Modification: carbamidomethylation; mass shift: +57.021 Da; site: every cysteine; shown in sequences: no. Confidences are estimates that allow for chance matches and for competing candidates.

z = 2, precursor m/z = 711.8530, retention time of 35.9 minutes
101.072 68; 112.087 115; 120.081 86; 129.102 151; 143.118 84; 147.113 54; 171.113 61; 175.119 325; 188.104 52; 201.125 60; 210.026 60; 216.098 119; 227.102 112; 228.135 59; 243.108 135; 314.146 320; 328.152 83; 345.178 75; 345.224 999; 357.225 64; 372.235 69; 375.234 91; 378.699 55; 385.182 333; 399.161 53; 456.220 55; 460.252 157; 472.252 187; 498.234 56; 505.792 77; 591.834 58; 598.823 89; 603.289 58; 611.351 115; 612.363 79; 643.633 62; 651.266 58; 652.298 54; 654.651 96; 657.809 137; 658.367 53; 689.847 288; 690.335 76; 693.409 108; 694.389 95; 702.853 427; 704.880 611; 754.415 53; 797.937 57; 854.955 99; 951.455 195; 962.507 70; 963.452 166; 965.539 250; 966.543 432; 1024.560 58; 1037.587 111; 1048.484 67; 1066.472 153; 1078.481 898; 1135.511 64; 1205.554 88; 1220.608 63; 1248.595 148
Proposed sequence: VTRDGSAFEDGLR
Estimated probability: 0.99
Mods: none
Calculated mass: 1421.6899 Da
Backbone bonds with an ion: 7 of 12
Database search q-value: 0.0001
Protein: Double-stranded RNA-specific adenosine deaminase (ADAR, P55265)
Location: 1084-1096
Organism: Homo sapiens
Measured neutral mass: 1421.691 Da
Stretches of unproven order: V1-T2, G5-E9
Fragment ions: 112.09 -> imm. R-NH3 | 120.08 -> imm. F | 143.12 -> int(GL-CO) | 171.11 -> int(GL) | 175.12 -> y1 | 201.13 -> b2 | 216.10 -> int(GSA) | 345.22 -> y3 | 357.23 -> b3 | 460.25 -> y4 | 472.25 -> b4 | 603.29 -> y11-NH3(2+) | 702.85 -> p-H2O(2+) | 951.46 -> y9 | 963.45 -> b9 | 1066.47 -> y10 | 1078.48 -> b10 | 1135.51 -> b11 | 1205.55 -> y11-NH3 | 1248.60 -> b12

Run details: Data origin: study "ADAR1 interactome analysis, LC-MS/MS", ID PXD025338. Source organism: Homo sapiens. Experimental condition: strain: HEK-293T; material: cells. Protease for the digest: trypsin. Data were collected with HCD fragmentation on Q Exactive.